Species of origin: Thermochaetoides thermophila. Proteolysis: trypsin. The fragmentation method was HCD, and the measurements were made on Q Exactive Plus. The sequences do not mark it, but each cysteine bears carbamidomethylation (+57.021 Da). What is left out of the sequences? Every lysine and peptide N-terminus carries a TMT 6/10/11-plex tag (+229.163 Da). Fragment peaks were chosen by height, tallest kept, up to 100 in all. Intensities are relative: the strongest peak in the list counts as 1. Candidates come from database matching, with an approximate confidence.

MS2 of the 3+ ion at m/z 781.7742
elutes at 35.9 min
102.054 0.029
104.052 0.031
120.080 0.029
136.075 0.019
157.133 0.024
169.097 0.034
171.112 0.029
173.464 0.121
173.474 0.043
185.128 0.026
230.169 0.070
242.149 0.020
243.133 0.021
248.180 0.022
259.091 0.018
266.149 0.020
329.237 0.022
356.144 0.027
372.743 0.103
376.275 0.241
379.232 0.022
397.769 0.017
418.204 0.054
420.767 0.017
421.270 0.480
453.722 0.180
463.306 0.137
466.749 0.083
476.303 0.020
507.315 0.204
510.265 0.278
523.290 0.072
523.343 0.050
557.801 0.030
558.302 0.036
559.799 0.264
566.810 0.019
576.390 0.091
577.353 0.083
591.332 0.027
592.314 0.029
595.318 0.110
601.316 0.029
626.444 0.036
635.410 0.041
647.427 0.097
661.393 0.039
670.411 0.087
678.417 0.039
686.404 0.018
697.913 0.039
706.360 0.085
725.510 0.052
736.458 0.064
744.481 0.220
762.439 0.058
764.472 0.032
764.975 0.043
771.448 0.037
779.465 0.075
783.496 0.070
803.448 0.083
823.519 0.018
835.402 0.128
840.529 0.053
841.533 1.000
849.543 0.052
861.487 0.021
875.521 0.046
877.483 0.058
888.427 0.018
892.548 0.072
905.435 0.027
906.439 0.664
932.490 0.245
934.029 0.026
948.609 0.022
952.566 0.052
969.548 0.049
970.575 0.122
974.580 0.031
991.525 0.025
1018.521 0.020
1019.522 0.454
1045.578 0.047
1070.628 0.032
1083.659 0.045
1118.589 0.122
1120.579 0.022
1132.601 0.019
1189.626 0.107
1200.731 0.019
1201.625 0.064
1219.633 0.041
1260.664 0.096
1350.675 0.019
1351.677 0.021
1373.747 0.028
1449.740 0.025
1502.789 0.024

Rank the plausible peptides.
DVFDEAIVAALEPPALSK, confident, 99%

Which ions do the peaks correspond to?
imm. E = 102.054, imm. F = 120.080, internal-AI-CO = 157.133, internal-PA = 169.097, internal-VA = 171.112, internal-AI = 185.128, cleaved tag = 230.169, internal-VAA = 242.149, internal-LE = 243.133, internal-PPA = 266.149, y5 2+ = 372.743, y1 = 376.275, internal-PPAL = 379.232, y6 2+ = 421.270, y2 = 463.306, y3 = 576.390, b3 = 591.332, y4 = 647.427, b4 = 706.360, y5 = 744.481, y6-H2O = 823.519, b5 = 835.402, y6 = 841.533, b6-H2O = 888.427, b6 = 906.439, y7-H2O = 952.566, y7 = 970.575, a7 = 991.525, b7 = 1019.522, y8 = 1083.659, b8 = 1118.589, b9 = 1189.626, b10 = 1260.664, b11 = 1373.747, b12 = 1502.789